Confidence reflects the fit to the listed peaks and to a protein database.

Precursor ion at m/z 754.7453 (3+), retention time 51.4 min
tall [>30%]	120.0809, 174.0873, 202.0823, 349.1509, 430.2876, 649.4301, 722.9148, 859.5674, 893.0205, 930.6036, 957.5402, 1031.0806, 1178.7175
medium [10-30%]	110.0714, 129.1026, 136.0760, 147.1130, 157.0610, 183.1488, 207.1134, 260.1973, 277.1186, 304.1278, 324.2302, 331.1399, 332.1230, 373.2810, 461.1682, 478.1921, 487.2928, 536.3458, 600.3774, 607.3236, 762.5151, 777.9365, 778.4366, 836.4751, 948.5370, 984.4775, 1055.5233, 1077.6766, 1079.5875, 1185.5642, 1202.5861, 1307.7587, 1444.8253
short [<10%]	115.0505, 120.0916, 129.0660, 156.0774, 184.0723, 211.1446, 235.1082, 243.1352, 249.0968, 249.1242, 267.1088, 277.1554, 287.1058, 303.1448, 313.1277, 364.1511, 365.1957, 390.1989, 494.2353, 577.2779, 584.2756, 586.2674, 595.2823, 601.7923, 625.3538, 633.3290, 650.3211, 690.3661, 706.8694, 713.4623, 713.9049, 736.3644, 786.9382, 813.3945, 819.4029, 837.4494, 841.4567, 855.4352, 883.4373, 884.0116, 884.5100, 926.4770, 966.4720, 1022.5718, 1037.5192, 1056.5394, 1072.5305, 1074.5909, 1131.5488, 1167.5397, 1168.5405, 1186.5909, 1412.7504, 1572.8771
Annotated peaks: y1 +K at 147.11, y2 +L at 260.20, y3 +L at 373.28, y4 +Y at 536.35, y5 +L at 649.43, y6 +I at 762.52, y7 +P at 859.57, y7++ at 430.29, y8 +A at 930.60, y9 +F at 1077.68, y10 +T at 1178.72, y11 +E at 1307.76, y12 +H at 1444.83, y12++ at 722.91, y13 +Q at 1572.88, y13++ at 786.94, y14++ +V at 836.48, y15++ +I at 893.02, y16++ +E at 957.54, y17++ +F at 1031.08, y18++ +S at 1074.59, b2 +NS at 202.08, b3 +F at 349.15, b4 +E at 478.19, b10 at 1185.56, y1-H2O at 129.10, y12-H2O++ at 713.90, y13-H2O++ at 777.94, y13-NH3++ at 778.44, y15-H2O++ at 884.01, y15-NH3++ at 884.51, y16-H2O++ at 948.54, y17-NH3++ at 1022.57, b2-H2O at 184.07, b3-H2O at 331.14, b3-NH3 at 332.12, b4-NH3 at 461.17, b10-H2O at 1167.54, b10-NH3 at 1168.54, b10-H2O++ at 584.28, b15-NH3++ at 855.44, a2 at 174.09, int(PI-CO) at 183.15, int(SF-CO) at 207.11, int(PI) at 211.14, int(SF) at 235.11, int(EI) at 243.14, int(HE-H2O) at 249.10, int(TF) at 249.12, int(HE) at 267.11, int(FE) at 277.12, int(LY) at 277.16, int(PIL) at 324.23, int(SFE) at 364.15, int(VQH) at 365.20, int(PILY) at 487.29, int(VQHE) at 494.24, int(PILYL) at 600.38, int(PILYLL) at 713.46, immonium H at 110.07, immonium F at 120.08, immonium Y at 136.08
Peptide call: NSFEIVQHETFAPILYLLK
Certainty: near certain, 99%
Could also be: none
Monoisotopic mass: 2261.2096 Da; Precursor mass error: +2.0 ppm; Explained intensity: 81%; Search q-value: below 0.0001; Source protein: aldehyde dehydrogenase (NAD(+)) (Celly_1128, F0RFK8); Residues: 395-413; Species: Cellulophaga lytica; Neutral mass: 2261.214 Da; Order taken from the database: none

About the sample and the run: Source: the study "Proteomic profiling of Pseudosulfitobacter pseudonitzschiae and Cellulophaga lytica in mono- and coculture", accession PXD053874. Species listed for the study: Cellulophaga lytica and Pseudosulfitobacter pseudonitzschiae. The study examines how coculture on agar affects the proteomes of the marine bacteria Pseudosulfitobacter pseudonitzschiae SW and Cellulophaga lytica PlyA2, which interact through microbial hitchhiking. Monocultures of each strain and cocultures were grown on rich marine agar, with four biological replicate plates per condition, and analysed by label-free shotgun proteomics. Conditions of this sample: material: cells from agar colonies; medium: RMAR agar (1.2% agar). The peptides result from digestion with trypsin. The fragmentation method was HCD, and the measurements were made on Orbitrap Exploris 480.